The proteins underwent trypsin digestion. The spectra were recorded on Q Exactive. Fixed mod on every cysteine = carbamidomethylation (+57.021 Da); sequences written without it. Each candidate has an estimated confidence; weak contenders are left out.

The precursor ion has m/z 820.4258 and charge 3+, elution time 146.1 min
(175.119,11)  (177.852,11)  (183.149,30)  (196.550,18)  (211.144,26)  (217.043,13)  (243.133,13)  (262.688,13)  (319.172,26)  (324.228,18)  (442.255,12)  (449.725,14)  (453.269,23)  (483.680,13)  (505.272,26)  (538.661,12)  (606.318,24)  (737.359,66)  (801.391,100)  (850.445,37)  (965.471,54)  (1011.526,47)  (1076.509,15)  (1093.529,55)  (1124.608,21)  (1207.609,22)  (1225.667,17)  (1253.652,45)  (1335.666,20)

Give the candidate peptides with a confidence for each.
TMRDPSLPLLELQDIMTSVSGR [confident]

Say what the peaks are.
mz,ion
175.119,y1
183.149,int LP-CO
211.144,int LP
243.133,int LE
319.172,y3
324.228,int LPL
449.725,b8^2
453.269,int PLLE
505.272,y5
606.318,y6
737.359,y7
801.391,b7
850.445,y8
965.471,y9
1011.526,b9
1076.509,y10-NH3
1093.529,y10
1124.608,b10
1253.652,b11
1335.666,y12

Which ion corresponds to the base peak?
m/z 801.391: b7, the first 7 residues (TMRDPSL), charge 1+.

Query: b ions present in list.
b7, b8, b9, b10 and b11.

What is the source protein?
acetyl-CoA carboxylase (ACACA, A0A671UZ66), residues 886 to 907.

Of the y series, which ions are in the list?
y1, y3, y5, y6, y7, y8, y9, y10 and y12.